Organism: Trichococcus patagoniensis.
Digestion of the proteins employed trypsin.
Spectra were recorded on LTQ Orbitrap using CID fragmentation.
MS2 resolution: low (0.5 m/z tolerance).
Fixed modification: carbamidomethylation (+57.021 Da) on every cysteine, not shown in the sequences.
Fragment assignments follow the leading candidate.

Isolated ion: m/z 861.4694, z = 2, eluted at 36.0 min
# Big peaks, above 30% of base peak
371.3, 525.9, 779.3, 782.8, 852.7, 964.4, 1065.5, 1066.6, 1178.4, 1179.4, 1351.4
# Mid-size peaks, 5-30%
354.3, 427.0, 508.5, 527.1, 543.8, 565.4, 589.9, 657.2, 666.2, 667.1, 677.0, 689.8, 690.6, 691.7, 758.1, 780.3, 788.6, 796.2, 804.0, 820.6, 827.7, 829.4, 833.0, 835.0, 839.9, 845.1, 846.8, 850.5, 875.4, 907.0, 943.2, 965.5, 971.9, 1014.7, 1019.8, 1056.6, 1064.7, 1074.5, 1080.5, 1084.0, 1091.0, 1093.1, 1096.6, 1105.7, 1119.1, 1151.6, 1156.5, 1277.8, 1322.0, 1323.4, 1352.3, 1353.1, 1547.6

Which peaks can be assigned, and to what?
371.3 y3
427.0 b4-18
565.4 y5
589.9 y11(2+)
657.2 b6
666.2 y6
667.1 y6 isotope
689.8 y13(2+)
758.1 b7
779.3 y7
780.3 y7 isotope
804.0 y15(2+)
852.7 prec-18(2+)
943.2 b9
964.4 y9
965.5 y9 isotope
1065.5 y10
1066.6 y10 isotope
1178.4 y11
1179.4 y11 isotope
1277.8 y12
1351.4 b13
1352.3 b13 isotope
1547.6 b15

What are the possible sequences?
1. DIDTVITGQITGHPVR (0.99)

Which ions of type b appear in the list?
b6, b7, b9, b13 and b15.

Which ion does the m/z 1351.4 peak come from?
Ion b13 is the peak at m/z 1351.4: the first 13 residues (DIDTVITGQITGH), charge 1+.